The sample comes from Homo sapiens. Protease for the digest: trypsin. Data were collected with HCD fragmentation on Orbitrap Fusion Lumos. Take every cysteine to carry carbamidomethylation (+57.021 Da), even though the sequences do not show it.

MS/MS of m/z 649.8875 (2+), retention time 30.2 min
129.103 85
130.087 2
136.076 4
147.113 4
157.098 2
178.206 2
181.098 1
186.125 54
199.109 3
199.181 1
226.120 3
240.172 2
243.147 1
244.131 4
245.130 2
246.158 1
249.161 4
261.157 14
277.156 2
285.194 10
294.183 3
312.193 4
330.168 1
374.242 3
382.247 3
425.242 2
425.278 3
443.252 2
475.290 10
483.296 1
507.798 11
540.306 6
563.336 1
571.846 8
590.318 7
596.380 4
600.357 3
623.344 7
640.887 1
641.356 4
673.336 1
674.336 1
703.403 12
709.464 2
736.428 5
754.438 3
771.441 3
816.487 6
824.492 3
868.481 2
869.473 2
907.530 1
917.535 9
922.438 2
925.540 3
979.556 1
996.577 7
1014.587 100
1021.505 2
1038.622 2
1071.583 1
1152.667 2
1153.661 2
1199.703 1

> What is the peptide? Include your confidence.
{"VGKPTILDTINK": "secure"}

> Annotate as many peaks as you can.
{"y1": 147.113, "y2": 261.157, "y3": 374.242, "y4": 475.290, "y5": 590.318, "y6": 703.403, "y7": 816.487, "y8": 917.535, "y9": 1014.587, "y9++": 507.798, "y10++": 571.846, "y11": 1199.703, "y11++": 600.357, "b2": 157.098, "b3": 285.194, "b4": 382.247, "b5": 483.296, "b6": 596.380, "b7": 709.464, "b8": 824.492, "b9": 925.540, "b10": 1038.622, "b11": 1152.667, "y1-NH3": 130.087, "y2-H2O": 243.147, "y2-NH3": 244.131, "y9-H2O": 996.577, "y10-NH3++": 563.336, "b9-H2O": 907.530, "a2": 129.103, "prec-H2O++": 640.887, "PT-H2O internal": 181.098, "GK internal": 186.125, "PT internal": 199.109, "PTI-H2O internal": 294.183, "PTI internal": 312.193, "LDT internal": 330.168, "PTIL internal": 425.278, "TILD internal": 443.252, "PTILD internal": 540.306, "PTILDT internal": 641.356, "b11 13C": 1153.661}

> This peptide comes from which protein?
Histone-lysine N-methyltransferase SETD5 (SETD5, Q9C0A6), residues 244 to 255.

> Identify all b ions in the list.
b2, b3, b4, b5, b6, b7, b8, b9, b10 and b11.

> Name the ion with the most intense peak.
m/z 1014.587 is identified as y9, representing the last 9 residues (PTILDTINK), charge 1+.